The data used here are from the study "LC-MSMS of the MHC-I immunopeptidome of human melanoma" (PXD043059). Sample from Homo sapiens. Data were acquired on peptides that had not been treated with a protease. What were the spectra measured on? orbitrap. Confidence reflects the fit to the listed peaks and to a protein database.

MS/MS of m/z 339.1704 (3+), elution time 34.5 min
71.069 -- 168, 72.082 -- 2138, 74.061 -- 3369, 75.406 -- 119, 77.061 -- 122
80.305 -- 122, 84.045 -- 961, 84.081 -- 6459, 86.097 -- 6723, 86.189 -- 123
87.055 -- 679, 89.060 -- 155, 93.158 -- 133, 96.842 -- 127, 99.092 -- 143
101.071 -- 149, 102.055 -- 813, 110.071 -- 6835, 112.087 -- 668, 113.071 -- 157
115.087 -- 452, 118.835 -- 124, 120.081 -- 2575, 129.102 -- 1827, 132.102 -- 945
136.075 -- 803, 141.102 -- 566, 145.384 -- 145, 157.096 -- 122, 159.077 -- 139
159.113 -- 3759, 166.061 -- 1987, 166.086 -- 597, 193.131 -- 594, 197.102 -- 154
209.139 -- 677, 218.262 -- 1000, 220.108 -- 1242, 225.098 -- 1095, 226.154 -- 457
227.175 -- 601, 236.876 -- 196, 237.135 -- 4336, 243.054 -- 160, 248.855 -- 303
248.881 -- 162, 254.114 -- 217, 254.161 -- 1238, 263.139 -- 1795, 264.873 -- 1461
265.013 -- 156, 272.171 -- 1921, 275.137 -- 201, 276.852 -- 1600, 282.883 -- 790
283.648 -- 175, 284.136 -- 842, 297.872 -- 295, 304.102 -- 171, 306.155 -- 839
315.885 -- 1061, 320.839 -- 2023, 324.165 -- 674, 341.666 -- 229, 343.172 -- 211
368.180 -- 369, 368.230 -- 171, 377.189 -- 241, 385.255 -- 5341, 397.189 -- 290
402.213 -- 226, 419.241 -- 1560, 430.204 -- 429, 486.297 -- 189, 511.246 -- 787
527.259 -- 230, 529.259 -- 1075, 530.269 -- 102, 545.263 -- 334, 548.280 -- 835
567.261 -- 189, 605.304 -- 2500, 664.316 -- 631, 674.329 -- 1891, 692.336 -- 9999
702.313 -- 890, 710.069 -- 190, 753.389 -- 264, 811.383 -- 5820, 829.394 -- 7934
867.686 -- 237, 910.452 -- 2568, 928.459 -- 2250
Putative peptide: SVHSGERPF [99%]
Chemical formula: C44H66N14O14
Error: +1.1 ppm
Bond coverage: 8 of 8
Protein's organism: Homo sapiens
Order not shown by the fragments: none
Peak labels:
y1 166.086
y2 263.139
y3 419.241
y4 548.280
y5 605.304
y6 692.336
y7 829.394
y8 928.459
b3 324.165
b7²⁺ 377.189
y3-NH3 402.213
y4-H2O 530.269
y6-H2O 674.329
y7-H2O 811.383
y8-H2O 910.452
b3-H2O 306.155
b7-H2O²⁺ 368.180
a2 159.113
int(HS-CO) 197.102
int(VH-CO) 209.139
int(HS) 225.098
int(VH) 237.135
int(RP) 254.161
int(GER) 343.172
int(SGER) 430.204
imm. V 72.082
imm. E-H2O 84.045
imm. E 102.055
imm. H 110.071
imm. R-NH3 112.087
imm. F 120.081